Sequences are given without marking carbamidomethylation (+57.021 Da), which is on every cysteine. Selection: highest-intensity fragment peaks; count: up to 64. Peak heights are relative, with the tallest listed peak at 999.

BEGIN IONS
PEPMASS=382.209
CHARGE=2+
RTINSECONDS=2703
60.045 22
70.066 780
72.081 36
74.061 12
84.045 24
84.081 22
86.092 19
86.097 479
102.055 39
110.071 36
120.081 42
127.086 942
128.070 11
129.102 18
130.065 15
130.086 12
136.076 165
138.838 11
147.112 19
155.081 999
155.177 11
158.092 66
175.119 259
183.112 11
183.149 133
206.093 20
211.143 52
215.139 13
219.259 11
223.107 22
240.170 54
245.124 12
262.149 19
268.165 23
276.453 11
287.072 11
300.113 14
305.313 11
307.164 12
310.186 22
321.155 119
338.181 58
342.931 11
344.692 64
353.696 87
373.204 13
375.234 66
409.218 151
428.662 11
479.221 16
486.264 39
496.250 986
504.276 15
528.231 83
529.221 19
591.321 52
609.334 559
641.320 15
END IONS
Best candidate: GPLSAYR
Probability correct: 99%
Formula: C34H54N10O10
Intensity explained: 89%
Protein: Peroxisomal acyl-coenzyme A oxidase 3 (Acox3, Q9EPL9)
Measured neutral mass: 762.403 Da
Fragment ions: 175.119 = y1; 338.181 = y2; 409.218 = y3; 496.250 = y4; 609.334 = y5; 353.696 = y6(2+); 155.081 = b2; 268.165 = b3; 158.092 = y1-NH3; 321.155 = y2-NH3; 479.221 = y4-NH3; 591.321 = y5-H2O; 344.692 = y6-H2O(2+); 127.086 = a2; 240.170 = a3; 373.204 = precursor-H2O(2+); 183.149 = internal PL-CO; 211.143 = internal PL; 60.045 = immonium S; 70.066 = immonium P; 86.097 = immonium L/I; 136.076 = immonium Y

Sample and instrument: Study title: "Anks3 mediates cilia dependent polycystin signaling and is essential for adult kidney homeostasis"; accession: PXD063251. The sample analysed here came from Mus musculus. The sample: strain: Pkd1 flox/flox; Pax8rtTA; TetOCre; material: primary kidney cell culture; extract: anti-Anks3 immunoprecipitate, 75 kDa gel band. Protease used: trypsin. MS instrument: Q Exactive Plus.